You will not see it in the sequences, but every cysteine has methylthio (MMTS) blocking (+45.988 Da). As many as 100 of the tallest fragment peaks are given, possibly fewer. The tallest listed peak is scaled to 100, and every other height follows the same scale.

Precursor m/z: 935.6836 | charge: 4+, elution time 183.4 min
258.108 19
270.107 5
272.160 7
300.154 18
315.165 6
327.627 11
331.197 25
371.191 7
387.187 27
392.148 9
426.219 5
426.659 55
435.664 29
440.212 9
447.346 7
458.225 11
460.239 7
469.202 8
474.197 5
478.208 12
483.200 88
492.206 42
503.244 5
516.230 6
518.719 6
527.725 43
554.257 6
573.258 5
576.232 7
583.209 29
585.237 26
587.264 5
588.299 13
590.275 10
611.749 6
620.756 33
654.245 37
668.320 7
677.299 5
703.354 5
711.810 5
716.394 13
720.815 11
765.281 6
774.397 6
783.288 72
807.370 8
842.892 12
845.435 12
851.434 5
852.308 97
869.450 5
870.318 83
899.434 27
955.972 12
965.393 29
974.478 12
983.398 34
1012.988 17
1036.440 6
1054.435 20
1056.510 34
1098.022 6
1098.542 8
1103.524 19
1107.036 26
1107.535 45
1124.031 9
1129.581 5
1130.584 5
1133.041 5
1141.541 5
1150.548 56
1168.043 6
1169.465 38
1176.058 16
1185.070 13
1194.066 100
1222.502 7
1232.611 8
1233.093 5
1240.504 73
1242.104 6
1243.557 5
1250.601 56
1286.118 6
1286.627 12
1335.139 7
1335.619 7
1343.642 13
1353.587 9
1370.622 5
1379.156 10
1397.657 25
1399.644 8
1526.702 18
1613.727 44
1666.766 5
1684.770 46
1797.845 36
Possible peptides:
- HSDNEAESIADALSSTSNILASEFFEEEKQESPK [high]
Mods: none
Theoretical neutral mass: 3738.7021 Da
Matched intensity: 89%
Bonds covered: 27 of 33
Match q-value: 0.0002
Protein: PHD finger protein 3 (PHF3, Q92576)
Taxon: Homo sapiens
Observed mass: 3738.705 Da
Order taken from the database: H1-E5, S32-K34
Ion assignments: 331.197 y3; 460.239 y4; 588.299 y5; 716.394 y6; 845.435 y7; 974.478 y8; 1103.524 y9; 1250.601 y10; 1397.657 y11; 1526.702 y12; 1613.727 y13; 807.370 y13++; 1684.770 y14; 842.892 y14++; 1797.845 y15; 899.434 y15++; 955.972 y16++; 1012.988 y17++; 1056.510 y18++; 1107.036 y19++; 1150.548 y20++; 1194.066 y21++; 1286.118 y23++; 1343.642 y24++; 1379.156 y25++; 583.209 b5; 654.245 b6; 327.627 b6++; 783.288 b7; 392.148 b7++; 870.318 b8; 435.664 b8++; 983.398 b9; 492.206 b9++; 1054.435 b10; 527.725 b10++; 1169.465 b11; 585.237 b11++; 1240.504 b12; 620.756 b12++; 1353.587 b13; 677.299 b13++; 720.815 b14++; 1666.766 y14-H2O; 1098.022 y19-H2O++; 1141.541 y20-H2O++; 1185.070 y21-H2O++; 1242.104 y22-NH3++; 1335.139 y24-NH3++; 765.281 b7-H2O; 852.308 b8-H2O; 426.659 b8-H2O++; 965.393 b9-H2O; 483.200 b9-H2O++; 1036.440 b10-H2O; 518.719 b10-H2O++; 576.232 b11-H2O++; 1222.502 b12-H2O; 611.749 b12-H2O++; 711.810 b14-H2O++; 258.108 int(QE); 272.160 int(SIA); 300.154 int(IAD); 315.165 int(SNI); 371.191 int(IADA); 387.187 int(EEK); 516.230 int(EEEK); 1107.535 y19++ iso1; 1286.627 y23++ iso1

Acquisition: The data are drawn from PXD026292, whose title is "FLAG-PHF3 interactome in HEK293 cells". Species sampled: Homo sapiens. The enzyme used for digestion was trypsin. Spectra were recorded on Q Exactive using HCD fragmentation.